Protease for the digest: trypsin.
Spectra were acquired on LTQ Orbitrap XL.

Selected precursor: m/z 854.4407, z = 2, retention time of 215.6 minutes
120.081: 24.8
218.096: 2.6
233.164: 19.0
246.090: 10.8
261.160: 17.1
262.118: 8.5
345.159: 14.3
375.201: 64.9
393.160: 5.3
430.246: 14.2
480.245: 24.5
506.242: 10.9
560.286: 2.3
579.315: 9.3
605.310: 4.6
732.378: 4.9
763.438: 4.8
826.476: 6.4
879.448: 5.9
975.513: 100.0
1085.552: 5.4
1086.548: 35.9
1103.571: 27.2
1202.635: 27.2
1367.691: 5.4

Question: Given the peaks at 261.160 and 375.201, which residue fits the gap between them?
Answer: Here the gap is 114.041, a match for asparagine (N) with its residue mass of 114.043.

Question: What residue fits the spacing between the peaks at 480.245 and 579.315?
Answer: Between the peaks lies a gap of 99.070, matching valine (V), for which the residue mass is 99.068.

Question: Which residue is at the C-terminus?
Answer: K, lysine.

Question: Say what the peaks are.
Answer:
120.081 → imm(F)
218.096 → int NM-CO
233.164 → a2
246.090 → int NM
261.160 → b2
262.118 → int FN
345.159 → int NMV
375.201 → b3
393.160 → int FNM
480.245 → y4
506.242 → b4
579.315 → y5
605.310 → b5
763.438 → y7
975.513 → y9
1085.552 → y10-H2O
1086.548 → y10-NH3
1103.571 → y10
1202.635 → y11

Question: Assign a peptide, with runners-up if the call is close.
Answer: LFNMVQPDLAVFGEK
How sure: secure, 99%

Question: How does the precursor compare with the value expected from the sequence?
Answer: The error is -1.9 ppm relative to the theoretical m/z of 854.4424.